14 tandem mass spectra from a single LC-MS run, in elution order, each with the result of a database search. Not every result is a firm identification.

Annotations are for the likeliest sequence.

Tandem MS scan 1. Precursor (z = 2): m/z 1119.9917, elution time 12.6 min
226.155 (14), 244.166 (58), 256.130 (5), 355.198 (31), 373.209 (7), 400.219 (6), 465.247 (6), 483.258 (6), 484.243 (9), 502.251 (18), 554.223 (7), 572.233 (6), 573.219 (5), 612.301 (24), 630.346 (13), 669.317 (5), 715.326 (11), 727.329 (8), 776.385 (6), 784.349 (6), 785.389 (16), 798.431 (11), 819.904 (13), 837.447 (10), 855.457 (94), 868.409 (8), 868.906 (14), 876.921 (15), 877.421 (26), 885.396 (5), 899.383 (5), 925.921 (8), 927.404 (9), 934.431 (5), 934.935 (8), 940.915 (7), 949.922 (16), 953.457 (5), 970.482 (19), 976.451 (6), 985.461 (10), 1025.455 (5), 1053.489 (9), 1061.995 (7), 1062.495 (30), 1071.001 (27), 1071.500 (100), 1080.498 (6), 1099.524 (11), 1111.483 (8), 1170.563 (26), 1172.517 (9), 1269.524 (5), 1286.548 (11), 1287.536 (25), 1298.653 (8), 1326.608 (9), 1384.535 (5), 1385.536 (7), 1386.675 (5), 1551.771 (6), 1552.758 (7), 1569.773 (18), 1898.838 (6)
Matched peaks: 244.166 y2 +PK, 373.209 y3 +E, 502.251 y4 +E, 630.346 y5 +K, 798.431 y7 +PA, 855.457 y8 +G, 970.482 y9 +D, 1099.524 y10 +E, 1170.563 y11 +A, 1298.653 y12 +K, 1569.773 y15 +PSS, 785.389 y15²⁺, 925.921 y17²⁺ +NS[Phospho], 1384.535 b13, 226.155 y2-H2O, 355.198 y3-H2O, 484.243 y4-H2O, 837.447 y8-H2O, 953.457 y9-NH3, 1551.771 y15-H2O, 1552.758 y15-NH3, 776.385 y15-H2O²⁺, 819.904 y16-H3PO4²⁺, 876.921 y17-H3PO4²⁺, 934.431 y18-H3PO4²⁺, 256.130 b3-H2O, 572.233 b6-H3PO4, 1286.548 b13-H3PO4, 1071.001 precursor-H3PO4²⁺, 1111.483 precursor-NH3²⁺, 400.219 internal PSSK, 877.421 y17-H3PO4²⁺+i, 934.935 y18-H3PO4²⁺+i, 1385.536 b13+i
Candidates:
#1 ATTDNS[Phospho]PSSKAEDGPAKEEPK	98%

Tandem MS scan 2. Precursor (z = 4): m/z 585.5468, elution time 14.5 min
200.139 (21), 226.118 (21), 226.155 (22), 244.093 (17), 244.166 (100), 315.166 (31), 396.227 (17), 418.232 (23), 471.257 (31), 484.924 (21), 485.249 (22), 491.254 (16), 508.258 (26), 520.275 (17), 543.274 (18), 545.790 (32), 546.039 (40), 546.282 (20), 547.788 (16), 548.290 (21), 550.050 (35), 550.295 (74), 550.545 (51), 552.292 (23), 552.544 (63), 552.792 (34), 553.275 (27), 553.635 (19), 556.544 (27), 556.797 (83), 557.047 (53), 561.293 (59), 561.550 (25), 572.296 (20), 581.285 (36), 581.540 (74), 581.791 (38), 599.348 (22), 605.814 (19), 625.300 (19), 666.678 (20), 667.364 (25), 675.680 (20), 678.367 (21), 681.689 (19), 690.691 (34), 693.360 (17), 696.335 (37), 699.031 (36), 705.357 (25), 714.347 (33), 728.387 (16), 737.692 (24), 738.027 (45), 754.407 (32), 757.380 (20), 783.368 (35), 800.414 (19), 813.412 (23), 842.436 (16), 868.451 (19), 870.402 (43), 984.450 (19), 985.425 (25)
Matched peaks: 244.166 y2 +PK, 625.300 y5 +ITS[Phospho], 696.335 y6 +A, 783.368 y7 +S, 870.402 y8 +S, 984.450 y9 +N, 675.680 y19³⁺, 737.692 y21³⁺ +AD, 200.139 b2 +KA, 315.166 b3 +D, 471.257 b5 +GV, 599.348 b6 +K, 520.275 b10²⁺, 678.367 b13²⁺ +STK, 572.296 b17³⁺, 226.155 y2-H2O, 605.814 b12-NH3²⁺, 813.412 b16-H2O²⁺, 581.285 precursor-NH3⁴⁺, 244.093 internal ADG, 581.540 precursor-NH3⁴⁺+i, 581.791 precursor-NH3⁴⁺+2i, 738.027 y21³⁺+i
Candidates:
#1 KADGVKPQTNSTKNSSAITS[Phospho]PK	85%
#2 KADGVKPQTNSTKNSSAIT[Phospho]SPK	10%
Too few site-determining ions to place the modification firmly.

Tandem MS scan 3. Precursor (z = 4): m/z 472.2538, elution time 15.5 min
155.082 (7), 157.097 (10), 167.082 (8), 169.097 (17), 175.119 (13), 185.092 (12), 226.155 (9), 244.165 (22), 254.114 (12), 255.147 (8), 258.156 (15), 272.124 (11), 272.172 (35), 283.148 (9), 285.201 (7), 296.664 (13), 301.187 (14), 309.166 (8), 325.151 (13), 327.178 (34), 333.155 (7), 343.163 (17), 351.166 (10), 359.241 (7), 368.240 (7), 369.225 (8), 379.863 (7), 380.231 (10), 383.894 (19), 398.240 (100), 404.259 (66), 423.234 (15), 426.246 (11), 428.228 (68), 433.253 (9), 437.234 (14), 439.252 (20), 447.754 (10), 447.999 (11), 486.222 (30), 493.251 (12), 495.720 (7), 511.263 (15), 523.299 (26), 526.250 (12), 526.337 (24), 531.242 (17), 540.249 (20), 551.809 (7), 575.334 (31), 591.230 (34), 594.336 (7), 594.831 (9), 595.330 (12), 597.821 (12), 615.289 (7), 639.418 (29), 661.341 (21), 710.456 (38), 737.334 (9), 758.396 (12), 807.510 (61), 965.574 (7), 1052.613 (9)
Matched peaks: 244.165 y2 +PK, 301.187 y3 +G, 398.240 y4 +P, 526.337 y5 +K, 639.418 y6 +L, 710.456 y7 +A, 807.510 y8 +P, 404.259 y8²⁺, 965.574 y10 +SA, 1052.613 y11 +S, 575.334 y12²⁺ +P, 383.894 y12³⁺, 258.156 b2 +RT, 737.334 b6, 540.249 b10²⁺, 226.155 y2-H2O, 380.231 y4-H2O, 327.178 b3-H3PO4, 511.263 b5-H3PO4, 591.230 b5-H2O, 495.720 b9-H2O²⁺, 531.242 b10-H2O²⁺, 615.289 b12-H2O²⁺, 447.754 precursor-H3PO4⁴⁺, 155.082 internal PG, 157.097 internal PS-CO, 167.082 internal PS-H2O, 169.097 internal AP, 185.092 internal PS, 254.114 internal PSS-H2O, 272.124 internal PSS, 343.163 internal PSSA
Candidates:
#1 RTS[Phospho]PSKPSSAPALKPGPK	95%

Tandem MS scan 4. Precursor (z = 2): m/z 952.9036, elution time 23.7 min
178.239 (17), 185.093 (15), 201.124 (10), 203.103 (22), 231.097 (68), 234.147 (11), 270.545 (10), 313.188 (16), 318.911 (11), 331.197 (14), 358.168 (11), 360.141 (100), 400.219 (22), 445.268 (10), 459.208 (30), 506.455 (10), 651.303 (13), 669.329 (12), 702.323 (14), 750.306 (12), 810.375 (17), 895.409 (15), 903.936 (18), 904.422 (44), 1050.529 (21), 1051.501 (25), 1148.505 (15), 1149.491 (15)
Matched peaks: 234.147 y2 +SK, 331.197 y3 +P, 810.375 y7, 231.097 b2 +TE, 360.141 b3 +E, 459.208 b4 +V, 313.188 y3-H2O, 400.219 y4-H3PO4, 1148.505 y11-H3PO4, 203.103 a2, 185.093 internal SP, 201.124 internal LS
Candidates:
#1 TEEVLSPDGS[Phospho]PSKS[Phospho]PSK	90%

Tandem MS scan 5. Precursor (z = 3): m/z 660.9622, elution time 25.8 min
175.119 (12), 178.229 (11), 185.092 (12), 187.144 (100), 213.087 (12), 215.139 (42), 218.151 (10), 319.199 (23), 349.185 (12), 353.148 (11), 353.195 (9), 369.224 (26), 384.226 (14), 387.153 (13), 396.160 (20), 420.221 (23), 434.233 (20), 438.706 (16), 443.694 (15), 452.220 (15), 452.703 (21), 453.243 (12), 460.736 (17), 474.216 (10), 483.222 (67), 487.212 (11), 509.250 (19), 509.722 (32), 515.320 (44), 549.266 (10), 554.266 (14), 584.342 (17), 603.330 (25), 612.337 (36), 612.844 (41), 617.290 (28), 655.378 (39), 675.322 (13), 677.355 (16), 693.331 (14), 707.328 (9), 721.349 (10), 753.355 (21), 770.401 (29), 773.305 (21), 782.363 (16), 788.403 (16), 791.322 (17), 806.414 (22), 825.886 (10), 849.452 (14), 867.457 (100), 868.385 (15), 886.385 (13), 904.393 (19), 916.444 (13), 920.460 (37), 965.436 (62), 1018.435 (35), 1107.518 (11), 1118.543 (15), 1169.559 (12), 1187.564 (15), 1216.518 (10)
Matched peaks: 175.119 y1 +R, 349.185 y3 +SS, 420.221 y4 +A, 677.355 y7 +GSI, 1216.518 y12, 215.139 b2 +TL, 1118.543 y12-H3PO4, 707.328 y14-H3PO4²⁺, 187.144 a2
Candidates:
#1 TLSPAKS[Phospho]PSSS[Phospho]TGSIASSR	25%
#2 TLSPAKS[Phospho]PSS[Phospho]STGSIASSR	20%
#3 TLSPAKS[Phospho]PSSST[Phospho]GSIASSR	15%
#4 TLSPAKS[Phospho]PS[Phospho]SSTGSIASSR	10%
Too few site-determining ions to place the modification firmly.

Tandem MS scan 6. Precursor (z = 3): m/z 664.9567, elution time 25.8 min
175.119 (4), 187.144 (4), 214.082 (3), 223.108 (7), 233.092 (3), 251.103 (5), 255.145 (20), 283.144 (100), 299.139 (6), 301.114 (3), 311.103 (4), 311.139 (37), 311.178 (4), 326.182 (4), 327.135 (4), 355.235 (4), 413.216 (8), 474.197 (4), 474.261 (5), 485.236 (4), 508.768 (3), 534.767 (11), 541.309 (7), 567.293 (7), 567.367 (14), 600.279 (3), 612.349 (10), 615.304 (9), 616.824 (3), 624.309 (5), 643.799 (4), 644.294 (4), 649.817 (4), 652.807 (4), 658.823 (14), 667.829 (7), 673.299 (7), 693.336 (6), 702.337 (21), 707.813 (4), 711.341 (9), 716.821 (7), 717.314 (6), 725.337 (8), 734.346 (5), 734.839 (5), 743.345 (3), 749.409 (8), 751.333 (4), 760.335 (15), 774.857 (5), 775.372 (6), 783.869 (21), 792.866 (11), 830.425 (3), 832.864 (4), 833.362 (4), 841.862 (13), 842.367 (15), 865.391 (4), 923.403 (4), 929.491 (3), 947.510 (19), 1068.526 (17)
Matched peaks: 255.145 y2 +HV, 326.182 y3 +A, 413.216 y4 +S, 541.309 y5 +K, 612.349 y6 +A, 749.409 y7 +H, 947.510 y9 +PT, 474.261 y9²⁺, 673.299 y13²⁺, 716.821 y14²⁺ +S, 760.335 y15²⁺ +S, 841.862 y16²⁺ +Y, 923.403 y17²⁺ +Y, 311.139 b2 +FY, 474.197 b3 +Y, 929.491 y9-H2O, 508.768 y10-H3PO4²⁺, 624.309 y13-H3PO4²⁺, 667.829 y14-H3PO4²⁺, 707.813 y14-H2O²⁺, 711.341 y15-H3PO4²⁺, 751.333 y15-H2O²⁺, 792.866 y16-H3PO4²⁺, 832.864 y16-H2O²⁺, 833.362 y16-NH3²⁺, 283.144 a2, 223.108 internal YS-CO, 233.092 internal YS-H2O, 251.103 internal YS, 299.139 internal YY-CO, 327.135 internal YY, 842.367 y16²⁺+i
Candidates:
#1 FYYSSGSSS[Phospho]PTHAKSAHV	90%
#2 FYYSSGS[Phospho]SSPTHAKSAHV	5%
Too few site-determining ions to place the modification firmly.

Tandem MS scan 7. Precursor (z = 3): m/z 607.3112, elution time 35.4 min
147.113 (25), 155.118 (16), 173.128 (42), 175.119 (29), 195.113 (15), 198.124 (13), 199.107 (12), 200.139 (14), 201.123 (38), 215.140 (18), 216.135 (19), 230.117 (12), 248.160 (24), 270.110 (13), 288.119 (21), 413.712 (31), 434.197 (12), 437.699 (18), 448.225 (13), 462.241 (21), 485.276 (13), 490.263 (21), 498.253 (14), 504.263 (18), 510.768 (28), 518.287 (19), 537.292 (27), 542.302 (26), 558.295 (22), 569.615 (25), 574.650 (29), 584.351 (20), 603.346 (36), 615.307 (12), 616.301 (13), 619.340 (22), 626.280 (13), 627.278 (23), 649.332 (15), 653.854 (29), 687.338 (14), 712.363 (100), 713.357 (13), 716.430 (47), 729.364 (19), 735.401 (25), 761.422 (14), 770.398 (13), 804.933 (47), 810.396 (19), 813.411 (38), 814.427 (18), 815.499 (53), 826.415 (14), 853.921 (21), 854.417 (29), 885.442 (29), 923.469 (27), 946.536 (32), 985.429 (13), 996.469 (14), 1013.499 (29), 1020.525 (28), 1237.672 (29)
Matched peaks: 147.113 y1 +K, 248.160 y2 +T, 490.263 y4 +NQ, 603.346 y5 +L, 716.430 y6 +I, 815.499 y7 +V, 946.536 y8 +M, 542.302 y9²⁺ +H, 1237.672 y11 +PG, 619.340 y11²⁺, 810.396 y14²⁺ +SKS[Phospho], 853.921 y15²⁺ +S, 569.615 y15³⁺, 201.123 b2 +IS, 653.854 y12-H3PO4²⁺, 804.933 y15-H3PO4²⁺, 485.276 b5-H3PO4, 173.128 a2, 574.650 precursor-H3PO4³⁺, 854.417 y15²⁺+i
Candidates:
#1 ISSKS[Phospho]PGHMVILNQTK	98%

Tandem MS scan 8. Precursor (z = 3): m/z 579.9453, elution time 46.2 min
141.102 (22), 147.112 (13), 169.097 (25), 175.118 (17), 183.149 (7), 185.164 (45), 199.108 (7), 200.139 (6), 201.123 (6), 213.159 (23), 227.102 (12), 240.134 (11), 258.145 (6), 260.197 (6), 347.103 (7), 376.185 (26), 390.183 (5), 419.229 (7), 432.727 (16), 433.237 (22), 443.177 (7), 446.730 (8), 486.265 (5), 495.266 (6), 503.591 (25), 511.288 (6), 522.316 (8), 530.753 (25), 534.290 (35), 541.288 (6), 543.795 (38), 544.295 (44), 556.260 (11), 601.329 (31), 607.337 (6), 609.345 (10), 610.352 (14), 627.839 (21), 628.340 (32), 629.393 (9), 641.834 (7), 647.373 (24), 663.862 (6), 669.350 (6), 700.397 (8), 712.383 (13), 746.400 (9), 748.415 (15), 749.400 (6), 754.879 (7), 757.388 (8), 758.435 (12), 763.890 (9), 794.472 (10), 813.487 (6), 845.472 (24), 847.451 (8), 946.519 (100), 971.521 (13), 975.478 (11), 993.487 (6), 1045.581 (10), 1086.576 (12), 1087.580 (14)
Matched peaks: 147.112 y1 +K, 433.237 y4 +SAQ, 534.290 y5 +T, 647.373 y6 +L, 748.415 y7 +T, 845.472 y8 +P, 556.260 b5, 669.350 b6 +L, 258.145 y2-NH3, 971.521 y10-H3PO4, 486.265 y10-H3PO4²⁺, 607.337 y12-H3PO4²⁺, 763.890 y15-H3PO4²⁺, 993.487 b10-H3PO4, 183.149 a2, 443.177 internal PESE
Candidates:
#1 IPESELGS[Phospho]PTLTSAQK	90%
Probably mixed in: IVTSEEVIIR/2 at m/z 579.84, with 175.118 y1, 213.159 b2, 629.393 y5, 758.435 y6, 946.519 y8, 1045.581 y9

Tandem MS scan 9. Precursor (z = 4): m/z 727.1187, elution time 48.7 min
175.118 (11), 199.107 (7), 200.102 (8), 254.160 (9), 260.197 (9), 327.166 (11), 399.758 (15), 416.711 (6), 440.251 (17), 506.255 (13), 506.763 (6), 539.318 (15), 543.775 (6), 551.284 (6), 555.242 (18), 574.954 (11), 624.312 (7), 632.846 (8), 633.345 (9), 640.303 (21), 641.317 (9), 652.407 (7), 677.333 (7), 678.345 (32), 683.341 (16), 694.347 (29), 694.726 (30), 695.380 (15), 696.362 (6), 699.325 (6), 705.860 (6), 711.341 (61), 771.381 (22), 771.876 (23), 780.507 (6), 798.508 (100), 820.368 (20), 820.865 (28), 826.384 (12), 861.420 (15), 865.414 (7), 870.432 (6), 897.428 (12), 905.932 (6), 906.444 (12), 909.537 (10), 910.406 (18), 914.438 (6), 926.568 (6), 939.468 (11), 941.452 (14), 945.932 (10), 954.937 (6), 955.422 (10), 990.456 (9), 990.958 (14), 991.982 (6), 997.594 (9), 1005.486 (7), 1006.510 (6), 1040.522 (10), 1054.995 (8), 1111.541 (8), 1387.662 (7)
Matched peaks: 260.197 y2 +LK, 798.508 y7, 399.758 y7²⁺, 926.568 y8 +Q, 997.594 y9 +A, 254.160 b2 +RP, 640.303 b6, 711.341 b7 +A, 865.414 b9 +PG, 624.312 b12²⁺ +PER, 820.368 b16²⁺, 954.937 b19²⁺ +PTA, 990.456 b20²⁺ +A, 780.507 y7-H2O, 909.537 y8-NH3, 1040.522 y20-H2O²⁺, 1387.662 b14-H3PO4, 694.347 b14-H3PO4²⁺, 771.381 b16-H3PO4²⁺, 870.432 b18-H3PO4²⁺, 910.406 b18-H2O²⁺, 905.932 b19-H3PO4²⁺, 945.932 b19-H2O²⁺, 941.452 b20-H3PO4²⁺, 1005.486 b21-H3PO4²⁺, 199.107 internal PT, 200.102 internal AQ, 327.166 internal QPT, 440.251 internal PTQL, 539.318 internal PTQLV, 555.242 internal PEAEGA, 652.407 internal PTQLVL, 820.865 b16²⁺+i, 990.958 b20²⁺+i
Candidates:
#1 RPEAEGAPGPERAS[Phospho]PGPTAAQPTQLVLK	90%

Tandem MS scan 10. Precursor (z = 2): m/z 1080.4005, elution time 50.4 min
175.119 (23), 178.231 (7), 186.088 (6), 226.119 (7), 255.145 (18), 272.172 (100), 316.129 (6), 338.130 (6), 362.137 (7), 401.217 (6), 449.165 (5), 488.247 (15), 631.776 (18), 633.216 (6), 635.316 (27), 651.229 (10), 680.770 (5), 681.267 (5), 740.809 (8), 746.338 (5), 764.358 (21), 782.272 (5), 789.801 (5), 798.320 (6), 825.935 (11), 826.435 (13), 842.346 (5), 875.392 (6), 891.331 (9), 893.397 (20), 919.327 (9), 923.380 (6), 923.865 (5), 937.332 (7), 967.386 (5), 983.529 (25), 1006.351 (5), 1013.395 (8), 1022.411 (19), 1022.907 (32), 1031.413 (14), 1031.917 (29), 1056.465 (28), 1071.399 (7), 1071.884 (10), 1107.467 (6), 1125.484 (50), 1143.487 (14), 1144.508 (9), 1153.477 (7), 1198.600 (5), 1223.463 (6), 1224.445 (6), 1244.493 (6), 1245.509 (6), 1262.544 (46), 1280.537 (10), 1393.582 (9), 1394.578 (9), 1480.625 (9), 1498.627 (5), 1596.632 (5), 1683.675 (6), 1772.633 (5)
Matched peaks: 175.119 y1 +R, 272.172 y2 +P, 401.217 y3 +E, 488.247 y4 +S, 635.316 y5 +F, 764.358 y6 +E, 893.397 y7 +E, 1056.465 y8 +Y, 1223.463 y9 +S[Phospho], 680.770 y10²⁺ +H, 789.801 y12²⁺ +SM, 937.332 b8, 255.145 y2-NH3, 875.392 y7-H2O, 1125.484 y9-H3PO4, 1262.544 y10-H3PO4, 631.776 y10-H3PO4²⁺, 1393.582 y11-H3PO4, 1480.625 y12-H3PO4, 740.809 y12-H3PO4²⁺, 798.320 y13-H3PO4²⁺, 923.380 y15-H3PO4²⁺, 362.137 b3-H2O, 449.165 b4-H2O, 651.229 b6-H2O, 782.272 b7-H2O, 919.327 b8-H2O, 1006.351 b9-H3PO4, 1031.413 precursor-H3PO4²⁺, 1071.399 precursor-H2O²⁺, 1071.884 precursor-NH3²⁺, 681.267 y10²⁺+i, 1031.917 precursor-H3PO4²⁺+i, 1394.578 y11-H3PO4+i
Candidates:
#1 ESYSDSMHS[Phospho]YEEFSEPR	99%

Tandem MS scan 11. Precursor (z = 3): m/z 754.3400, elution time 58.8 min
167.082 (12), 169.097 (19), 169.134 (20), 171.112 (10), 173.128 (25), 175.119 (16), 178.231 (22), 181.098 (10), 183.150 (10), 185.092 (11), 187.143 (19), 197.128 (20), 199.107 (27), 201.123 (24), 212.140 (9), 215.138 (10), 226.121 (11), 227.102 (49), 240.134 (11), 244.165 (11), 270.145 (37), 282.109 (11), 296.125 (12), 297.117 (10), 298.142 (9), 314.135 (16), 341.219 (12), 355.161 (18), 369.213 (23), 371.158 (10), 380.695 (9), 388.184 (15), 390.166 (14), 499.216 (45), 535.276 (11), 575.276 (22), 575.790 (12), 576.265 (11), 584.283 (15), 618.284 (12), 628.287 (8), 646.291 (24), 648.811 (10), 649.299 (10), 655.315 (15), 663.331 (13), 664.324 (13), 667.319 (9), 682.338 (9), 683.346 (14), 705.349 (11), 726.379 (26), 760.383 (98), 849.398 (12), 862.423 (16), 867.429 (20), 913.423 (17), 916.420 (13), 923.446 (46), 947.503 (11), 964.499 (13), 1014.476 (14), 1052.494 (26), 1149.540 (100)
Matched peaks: 535.276 y5, 663.331 y6 +Q, 760.383 y7 +P, 380.695 y7²⁺, 923.446 y8 +Y, 1052.494 y9 +E, 1149.540 y10 +P, 575.276 y10²⁺, 648.811 y11²⁺ +F, 849.398 y15²⁺, 201.123 b2 +TV, 270.145 b3-H3PO4, 369.213 b4-H3PO4, 682.338 b7-H3PO4, 867.429 b9-H3PO4, 1014.476 b10-H3PO4, 173.128 a2, 167.082 internal PS-H2O, 169.134 internal VP-CO, 185.092 internal PS, 197.128 internal VP, 199.107 internal PE-CO, 226.121 internal PQ, 227.102 internal PE, 296.125 internal PSE-H2O, 314.135 internal PSE, 355.161 internal PQE, 371.158 internal PSEG, 390.166 internal PEY, 499.216 internal PSEGQ
Candidates:
#1 TVS[Phospho]VPSEGQFPEYPQEGTTK	75%
#2 TVSVPS[Phospho]EGQFPEYPQEGTTK	20%
Too few site-determining ions to place the modification firmly.

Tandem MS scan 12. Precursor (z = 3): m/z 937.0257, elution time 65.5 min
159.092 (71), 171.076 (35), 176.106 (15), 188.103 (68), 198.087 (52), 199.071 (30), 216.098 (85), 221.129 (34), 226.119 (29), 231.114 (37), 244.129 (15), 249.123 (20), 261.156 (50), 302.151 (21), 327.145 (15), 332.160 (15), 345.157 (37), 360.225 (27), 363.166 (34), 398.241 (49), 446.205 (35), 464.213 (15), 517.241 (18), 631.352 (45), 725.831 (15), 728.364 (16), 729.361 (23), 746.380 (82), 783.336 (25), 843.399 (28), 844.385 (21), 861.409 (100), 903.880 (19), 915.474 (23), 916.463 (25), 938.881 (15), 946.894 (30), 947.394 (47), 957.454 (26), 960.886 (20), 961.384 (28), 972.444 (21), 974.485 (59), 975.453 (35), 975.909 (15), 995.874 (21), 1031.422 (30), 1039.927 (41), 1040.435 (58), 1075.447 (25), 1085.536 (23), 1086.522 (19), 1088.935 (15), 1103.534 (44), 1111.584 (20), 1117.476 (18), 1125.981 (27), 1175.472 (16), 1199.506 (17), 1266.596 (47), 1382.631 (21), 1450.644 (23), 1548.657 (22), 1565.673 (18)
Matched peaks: 261.156 y2 +NK, 360.225 y3 +V, 631.352 y5 +RD, 746.380 y6 +D, 861.409 y7 +D, 974.485 y8 +I, 1103.534 y9 +E, 1266.596 y10 +Y, 216.098 b2 +NT, 363.166 b3 +F, 464.213 b4 +T, 244.129 y2-NH3, 728.364 y6-H2O, 843.399 y7-H2O, 844.385 y7-NH3, 1450.644 y12-H3PO4, 725.831 y12-H3PO4²⁺, 1565.673 y13-H3PO4, 783.336 y13-H3PO4²⁺, 995.874 y16-H3PO4²⁺, 198.087 b2-H2O, 199.071 b2-NH3, 345.157 b3-H2O, 446.205 b4-H2O, 517.241 b5-H2O, 188.103 a2, 221.129 internal TF-CO, 231.114 internal TF-H2O, 249.123 internal TF, 159.092 immonium W
Candidates:
#1 NTFTAWS[Phospho]EEDS[Phospho]DYEIDDRDVNK	99%

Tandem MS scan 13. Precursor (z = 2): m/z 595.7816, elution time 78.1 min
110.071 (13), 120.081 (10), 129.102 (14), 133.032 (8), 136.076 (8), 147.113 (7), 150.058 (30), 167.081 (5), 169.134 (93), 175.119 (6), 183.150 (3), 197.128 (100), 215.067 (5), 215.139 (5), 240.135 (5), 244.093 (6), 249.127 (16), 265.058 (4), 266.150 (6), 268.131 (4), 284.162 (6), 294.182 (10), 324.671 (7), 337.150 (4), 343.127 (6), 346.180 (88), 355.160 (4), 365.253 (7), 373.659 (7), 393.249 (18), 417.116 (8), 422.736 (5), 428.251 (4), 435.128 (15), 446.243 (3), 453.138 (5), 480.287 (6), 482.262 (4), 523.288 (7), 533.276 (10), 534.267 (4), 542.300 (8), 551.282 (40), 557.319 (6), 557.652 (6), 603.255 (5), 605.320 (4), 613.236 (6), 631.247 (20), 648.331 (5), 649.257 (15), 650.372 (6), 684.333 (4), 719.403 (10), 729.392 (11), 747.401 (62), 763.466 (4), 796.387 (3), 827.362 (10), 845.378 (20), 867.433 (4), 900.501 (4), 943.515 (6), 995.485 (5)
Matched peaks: 150.058 y1 +M, 249.127 y2 +V, 346.180 y3 +P, 542.300 y5 +PV, 265.058 b2 +S[Phospho]P, 453.138 b4 +TS, 649.257 b6 +PV, 845.378 b8 +PV, 167.081 b2-H3PO4, 268.131 b3-H3PO4, 355.160 b4-H3PO4, 435.128 b4-H2O, 551.282 b6-H3PO4, 631.247 b6-H2O, 648.331 b7-H3PO4, 747.401 b8-H3PO4, 827.362 b8-H2O, 943.515 b10-H3PO4, 169.134 internal PV-CO, 197.128 internal PV, 266.150 internal SPV-H2O, 284.162 internal SPV, 294.182 internal PVP, 393.249 internal PVPV, 482.262 internal PTSPV
Candidates:
#1 S[Phospho]PTSPVPVPVM	95%

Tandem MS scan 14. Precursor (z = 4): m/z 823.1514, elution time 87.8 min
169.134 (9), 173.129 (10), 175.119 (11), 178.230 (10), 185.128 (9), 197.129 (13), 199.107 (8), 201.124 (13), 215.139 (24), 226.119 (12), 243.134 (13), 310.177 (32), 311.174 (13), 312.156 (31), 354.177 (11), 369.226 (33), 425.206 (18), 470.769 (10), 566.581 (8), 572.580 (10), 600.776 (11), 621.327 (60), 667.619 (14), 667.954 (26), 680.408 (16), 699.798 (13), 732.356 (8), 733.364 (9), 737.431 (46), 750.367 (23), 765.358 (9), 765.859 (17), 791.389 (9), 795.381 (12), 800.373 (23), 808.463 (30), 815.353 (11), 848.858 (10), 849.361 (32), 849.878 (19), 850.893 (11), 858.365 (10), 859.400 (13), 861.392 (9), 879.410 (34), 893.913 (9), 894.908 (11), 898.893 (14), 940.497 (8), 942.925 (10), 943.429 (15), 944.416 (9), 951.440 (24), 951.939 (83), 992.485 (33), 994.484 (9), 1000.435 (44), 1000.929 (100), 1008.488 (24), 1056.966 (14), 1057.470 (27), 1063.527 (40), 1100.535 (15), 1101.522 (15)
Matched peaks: 310.177 y2 +YK, 425.206 y3 +D, 621.327 y5 +PV, 750.367 y6 +E, 879.410 y7 +E, 992.485 y8 +L, 1063.527 y9 +A, 942.925 b16²⁺, 1000.435 b17²⁺ +D, 1056.966 b18²⁺ +L, 732.356 y6-H2O, 861.392 y7-H2O, 311.174 b3-H3PO4, 733.364 b6-H3PO4, 600.776 b10-H3PO4²⁺, 765.358 b13-H3PO4²⁺, 848.858 b14-H2O²⁺, 849.361 b14-NH3²⁺, 898.893 b15-NH3²⁺, 893.913 b16-H3PO4²⁺, 951.440 b17-H3PO4²⁺, 312.156 internal PVD, 765.859 b13-H3PO4²⁺+i, 943.429 b16²⁺+i, 951.939 b17-H3PO4²⁺+i, 1000.929 b17²⁺+i, 1057.470 b18²⁺+i
Candidates:
#1 VT[Phospho]QREHSNEHVTESVADLLALEEPVDYK at M+1	90%

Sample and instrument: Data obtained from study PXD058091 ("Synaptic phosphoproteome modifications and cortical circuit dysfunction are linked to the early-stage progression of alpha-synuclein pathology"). Species: Mus musculus. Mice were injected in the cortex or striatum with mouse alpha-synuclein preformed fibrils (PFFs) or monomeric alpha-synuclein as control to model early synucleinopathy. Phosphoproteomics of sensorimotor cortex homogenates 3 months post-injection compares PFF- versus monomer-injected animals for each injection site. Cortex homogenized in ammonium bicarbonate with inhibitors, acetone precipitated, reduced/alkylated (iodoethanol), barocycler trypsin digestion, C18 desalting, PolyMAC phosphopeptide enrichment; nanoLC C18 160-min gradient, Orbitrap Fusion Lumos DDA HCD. Experimental condition: strain: C57; material: sensorimotor cortex homogenate; treatment: alpha-synuclein preformed fibrils; time: 3 months post-injection; extract: phosphopeptide enrichment (PolyMAC). Cleavage enzyme: trypsin. Instrument: Orbitrap Fusion Lumos; fragmentation: HCD.